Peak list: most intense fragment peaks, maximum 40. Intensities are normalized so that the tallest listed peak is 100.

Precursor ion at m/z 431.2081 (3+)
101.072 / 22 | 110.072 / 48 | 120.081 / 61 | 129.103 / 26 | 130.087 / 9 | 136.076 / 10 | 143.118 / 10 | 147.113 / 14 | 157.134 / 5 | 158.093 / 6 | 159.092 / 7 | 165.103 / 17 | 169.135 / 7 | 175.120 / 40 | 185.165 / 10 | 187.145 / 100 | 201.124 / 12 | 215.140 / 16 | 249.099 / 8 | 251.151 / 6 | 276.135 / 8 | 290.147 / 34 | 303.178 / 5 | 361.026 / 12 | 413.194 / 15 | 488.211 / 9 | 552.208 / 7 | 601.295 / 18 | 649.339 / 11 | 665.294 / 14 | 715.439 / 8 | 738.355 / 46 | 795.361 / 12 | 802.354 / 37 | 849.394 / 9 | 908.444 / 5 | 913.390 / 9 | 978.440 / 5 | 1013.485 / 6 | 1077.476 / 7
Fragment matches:
y(1) +R	175.120
y(2) +D	290.147
y(4) +M[+15.9949]D	552.208
y(5) +L	665.294
y(6) +H	802.354
y(8) +FQ	1077.476
b(2) +TL	215.140
y(1)-17	158.093
y(4)-64	488.211
y(5)-64	601.295
y(6)-64	738.355
y(7)-17	913.390
y(8)-64	1013.485
a(2)	187.145
internal HL	251.151
internal FQ	276.135
internal FQH	413.194
immonium Q	101.072
immonium H	110.072
immonium F	120.081
Ranked matches:
1. TLFQHLM[+15.9949]DDR, probability 0.99
Mods: oxidation on M7; Chemical formula: C55H86N16O18S; Calculated monoisotopic mass: 1290.6027 Da; Precursor mass error: -0.2 ppm; Share of listed intensity explained: 72%; Bonds covered: 6 of 9; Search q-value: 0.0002

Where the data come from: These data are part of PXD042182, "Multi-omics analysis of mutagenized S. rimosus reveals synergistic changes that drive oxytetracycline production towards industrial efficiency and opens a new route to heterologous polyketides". Organism: Streptomyces rimosus subsp. rimosus. Sample details: material: cells. Cleavage enzyme: trypsin. Spectra from Q Exactive HF. The software merged each recognised isotope cluster into one peak at charge 1.